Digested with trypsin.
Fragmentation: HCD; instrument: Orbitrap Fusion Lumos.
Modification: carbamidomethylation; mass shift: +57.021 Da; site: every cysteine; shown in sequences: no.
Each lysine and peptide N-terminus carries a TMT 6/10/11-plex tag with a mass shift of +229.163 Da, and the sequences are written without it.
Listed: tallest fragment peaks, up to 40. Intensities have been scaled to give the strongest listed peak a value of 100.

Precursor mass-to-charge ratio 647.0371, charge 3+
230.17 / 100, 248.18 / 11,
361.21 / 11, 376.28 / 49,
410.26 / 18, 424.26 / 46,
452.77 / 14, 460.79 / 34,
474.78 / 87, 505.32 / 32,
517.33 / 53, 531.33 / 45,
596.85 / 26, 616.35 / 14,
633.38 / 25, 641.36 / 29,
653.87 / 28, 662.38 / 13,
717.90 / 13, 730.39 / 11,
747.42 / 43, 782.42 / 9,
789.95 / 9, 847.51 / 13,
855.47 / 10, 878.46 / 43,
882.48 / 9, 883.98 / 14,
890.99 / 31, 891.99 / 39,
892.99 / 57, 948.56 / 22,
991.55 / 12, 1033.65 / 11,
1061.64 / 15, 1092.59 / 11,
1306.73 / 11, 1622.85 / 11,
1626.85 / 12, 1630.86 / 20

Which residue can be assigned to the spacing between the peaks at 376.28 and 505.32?
Difference 129.04, in line with glutamate (E) (residue mass 129.04).

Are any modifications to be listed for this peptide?
None to report.

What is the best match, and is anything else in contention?
MKETIMNQEK, probability 0.99

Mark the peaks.
230.17,tag ion
361.21,b1
376.28,y1
424.26,b3(2+)
474.78,b4(2+)
505.32,y2
531.33,b5(2+)
596.85,b6(2+)
616.35,y3-NH3
633.38,y3
641.36,parent-NH3(3+)
653.87,b7(2+)
717.90,b8(2+)
730.39,y4-NH3
747.42,y4
782.42,b9(2+)
789.95,y9(2+)
847.51,b3
878.46,y5
948.56,b4
991.55,y6
1033.65,a5
1061.64,b5
1092.59,y7
1306.73,b7

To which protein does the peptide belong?
Transcription factor BTF3 (I79_016847, G3I0G1), residues 45 to 54; the same sequence is also encoded elsewhere (other genes: 8).

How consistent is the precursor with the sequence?
The error is +0.4 ppm, given a calculated m/z of 647.0368.

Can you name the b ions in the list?
b1, b3, b4, b5, b6, b7, b8 and b9.